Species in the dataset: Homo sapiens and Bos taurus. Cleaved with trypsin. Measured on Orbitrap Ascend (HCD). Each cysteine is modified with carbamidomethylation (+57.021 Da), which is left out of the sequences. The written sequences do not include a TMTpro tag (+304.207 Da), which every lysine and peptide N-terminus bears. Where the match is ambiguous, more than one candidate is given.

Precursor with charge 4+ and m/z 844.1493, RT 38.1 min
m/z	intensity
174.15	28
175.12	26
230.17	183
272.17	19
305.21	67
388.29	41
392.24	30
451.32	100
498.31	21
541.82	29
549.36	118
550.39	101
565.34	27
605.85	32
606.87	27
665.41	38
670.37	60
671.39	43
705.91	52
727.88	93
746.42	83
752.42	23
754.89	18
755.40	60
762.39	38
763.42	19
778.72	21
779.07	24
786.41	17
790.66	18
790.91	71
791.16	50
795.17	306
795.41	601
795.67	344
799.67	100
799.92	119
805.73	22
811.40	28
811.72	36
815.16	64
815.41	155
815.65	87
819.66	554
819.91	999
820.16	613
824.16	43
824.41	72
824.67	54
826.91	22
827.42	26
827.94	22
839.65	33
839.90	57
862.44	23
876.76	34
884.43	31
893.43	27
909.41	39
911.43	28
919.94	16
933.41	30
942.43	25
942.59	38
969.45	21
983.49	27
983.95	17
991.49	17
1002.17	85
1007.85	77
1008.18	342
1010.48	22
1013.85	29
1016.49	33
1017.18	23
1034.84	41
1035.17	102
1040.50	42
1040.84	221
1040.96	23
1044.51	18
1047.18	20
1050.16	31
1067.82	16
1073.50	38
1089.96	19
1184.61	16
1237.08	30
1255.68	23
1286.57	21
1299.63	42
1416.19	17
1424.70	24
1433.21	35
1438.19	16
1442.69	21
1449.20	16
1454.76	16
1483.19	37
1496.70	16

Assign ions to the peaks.
whole tag = 305.21, b1 = 392.24, y1 = 451.32, b4^2+ = 498.31, b5^2+ = 541.82, y4^2+ = 549.36, y2 = 550.39, b6^2+ = 605.85, y5^2+ = 606.87, y3 = 665.41, b7^2+ = 670.37, y6^2+ = 671.39, y7-98^2+ = 705.91, b8^2+ = 727.88, y7^2+ = 754.89, b9-98^2+ = 762.39, y8-98^2+ = 763.42, prec-98^4+ = 819.66, prec-98^4+ iso1 = 819.91, prec-98^4+ iso2 = 820.16, b10-98^2+ = 826.91, b10-98^2+ iso1 = 827.42, y9-98^2+ = 827.94, prec-18^4+ = 839.65, prec-17^4+ = 839.90, b11-98^2+ = 884.43, y10-98^2+ = 911.43, b11^2+ = 933.41, b14-98^2+ = 1089.96, y17-98^2+ = 1442.69, b8 = 1454.76

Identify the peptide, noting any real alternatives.
SGKNSQEDS[+79.9663]EDS[+79.9663]EDKDVK (0.99)